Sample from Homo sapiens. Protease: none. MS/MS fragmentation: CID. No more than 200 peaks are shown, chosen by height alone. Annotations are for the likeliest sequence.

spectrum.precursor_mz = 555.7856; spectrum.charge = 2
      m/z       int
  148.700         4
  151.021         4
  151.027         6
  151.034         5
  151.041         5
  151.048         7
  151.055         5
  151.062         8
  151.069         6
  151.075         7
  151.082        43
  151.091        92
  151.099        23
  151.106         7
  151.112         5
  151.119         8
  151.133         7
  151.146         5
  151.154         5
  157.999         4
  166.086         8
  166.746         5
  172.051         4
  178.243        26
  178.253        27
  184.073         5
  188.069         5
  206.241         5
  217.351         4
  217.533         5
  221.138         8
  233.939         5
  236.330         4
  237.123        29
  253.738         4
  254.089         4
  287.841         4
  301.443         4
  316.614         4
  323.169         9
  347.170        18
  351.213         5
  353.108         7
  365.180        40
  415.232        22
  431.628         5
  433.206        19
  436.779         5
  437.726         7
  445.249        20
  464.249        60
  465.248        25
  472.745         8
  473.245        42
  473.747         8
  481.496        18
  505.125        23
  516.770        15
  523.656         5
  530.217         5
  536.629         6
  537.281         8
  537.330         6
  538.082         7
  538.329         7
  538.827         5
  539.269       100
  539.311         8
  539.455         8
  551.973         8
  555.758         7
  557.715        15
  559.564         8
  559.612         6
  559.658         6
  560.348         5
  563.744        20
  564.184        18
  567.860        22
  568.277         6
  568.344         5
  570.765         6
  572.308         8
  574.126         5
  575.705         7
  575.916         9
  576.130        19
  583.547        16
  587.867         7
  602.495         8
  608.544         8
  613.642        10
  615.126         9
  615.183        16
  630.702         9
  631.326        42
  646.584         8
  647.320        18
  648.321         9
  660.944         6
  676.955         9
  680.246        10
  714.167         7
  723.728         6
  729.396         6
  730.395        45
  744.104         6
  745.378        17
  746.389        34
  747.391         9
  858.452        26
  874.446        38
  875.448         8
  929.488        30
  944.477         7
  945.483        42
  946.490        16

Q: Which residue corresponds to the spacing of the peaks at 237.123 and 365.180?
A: Spacing 128.057 -> glutamine (Q), residue mass 128.059.

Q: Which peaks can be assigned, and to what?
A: 166.09 -> y1 +F, 237.12 -> y2 +A, 365.18 -> y3 +Q, 464.25 -> y4 +V, 647.32 -> b5, 746.39 -> b6 +V, 874.45 -> b7 +Q, 945.48 -> b8 +A, 347.17 -> y3-H2O, 929.49 -> y8-H2O, 465.25 -> y4 isotope, 648.32 -> b5 isotope, 747.39 -> b6 isotope, 875.45 -> b7 isotope, 946.49 -> b8 isotope

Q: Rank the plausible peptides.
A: YPLSWVQAF, probability 0.95